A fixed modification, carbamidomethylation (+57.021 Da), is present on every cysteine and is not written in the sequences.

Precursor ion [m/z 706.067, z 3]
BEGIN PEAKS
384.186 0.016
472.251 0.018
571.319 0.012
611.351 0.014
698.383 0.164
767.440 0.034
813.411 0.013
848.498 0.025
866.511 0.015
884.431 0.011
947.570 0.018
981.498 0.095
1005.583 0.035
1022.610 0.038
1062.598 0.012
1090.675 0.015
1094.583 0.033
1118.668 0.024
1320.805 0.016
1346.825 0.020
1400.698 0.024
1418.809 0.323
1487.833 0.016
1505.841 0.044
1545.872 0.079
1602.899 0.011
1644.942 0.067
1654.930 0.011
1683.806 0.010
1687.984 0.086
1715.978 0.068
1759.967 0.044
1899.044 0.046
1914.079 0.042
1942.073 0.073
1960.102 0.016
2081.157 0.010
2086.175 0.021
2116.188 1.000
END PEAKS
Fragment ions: y5 611.351, y6 +S 698.383, y7 +D 813.411, y9 +PA 981.498, y10 +L 1094.583, y14 1545.872, y15 +V 1644.942, y16 +D 1759.967, b4 472.251, b5 +V 571.319, b7 +PV 767.440, b8 +V 866.511, b9 +R 1022.610, b13 1418.809, b14 +S 1505.841, b15 +P 1602.899, b16 +I 1715.978, b18 +PE 1942.073, y3-17 384.186, y17-17 1899.044, b8-18 848.498, b9-17 1005.583, b10-17 1118.668, b14-18 1487.833, a16 1687.984, a18 1914.079, p 2116.188
Candidate: SIRDVPVVRLPADSPIPER
Confidence in the match: 0.99
Monoisotopic mass: 2115.1800 Da | Cleavages seen: 13 of 18 | Protein match: Exostosin-2 (EXT2, Q93063) | Residues: 62-80 | Species: Homo sapiens | Observed mass: 2115.179 Da

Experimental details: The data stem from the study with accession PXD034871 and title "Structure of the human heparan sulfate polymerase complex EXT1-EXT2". The sample analysed here came from Homo sapiens. Quality control of a purified recombinant human EXT1-EXT2 heparan sulfate polymerase complex, secreted from FreeStyle 293-F cells, before cryo-EM structure determination. A single proteomic run of the purified protein was made to confirm its composition. Recorded for this sample: strain: FreeStyle 293-F; material: purified recombinant protein complex (EXT1-EXT2); genotype: co-expression of N-terminally truncated EXT1 and EXT2 (His-tagged, secreted); extract: in-gel trypsin digest. For digestion, trypsin was used. Instrument: Q Exactive.